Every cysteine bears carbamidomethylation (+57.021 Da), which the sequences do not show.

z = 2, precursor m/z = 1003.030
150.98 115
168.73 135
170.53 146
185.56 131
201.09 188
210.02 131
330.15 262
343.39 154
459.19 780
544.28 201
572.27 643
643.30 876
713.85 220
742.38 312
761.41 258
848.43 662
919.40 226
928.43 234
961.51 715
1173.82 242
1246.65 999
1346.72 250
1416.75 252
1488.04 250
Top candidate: QFAEIAVDAVLSVADIESK, fairly confident
Modifications: none
Elemental formula: C89H145N21O31
Theoretical neutral mass: 2004.0415 Da
Share of listed intensity explained: 71%
Cleavages seen: 4 of 18
Observed mass: 2004.045 Da
Order not shown by the fragments: Q1-I5, A6-V7, D8-V10, S12-K19
Labelled peaks: internal AE (201.09) | b3-NH3 (330.15) | b4-NH3 (459.19) | b5-NH3 (572.27) | b6-NH3 (643.30) | b7-NH3 (742.38) | y8 (848.43) | b9-NH3 (928.43) | y9 (961.51) | y12 (1246.65) | y14 (1416.75)

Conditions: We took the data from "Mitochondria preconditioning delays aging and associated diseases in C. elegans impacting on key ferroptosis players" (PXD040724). The sample originates from Caenorhabditis elegans. Experimental condition: material: whole worms; extract: tryptic digest of worm lysate. Proteolysis was carried out with trypsin. Measurements were performed with Q Exactive as the instrument.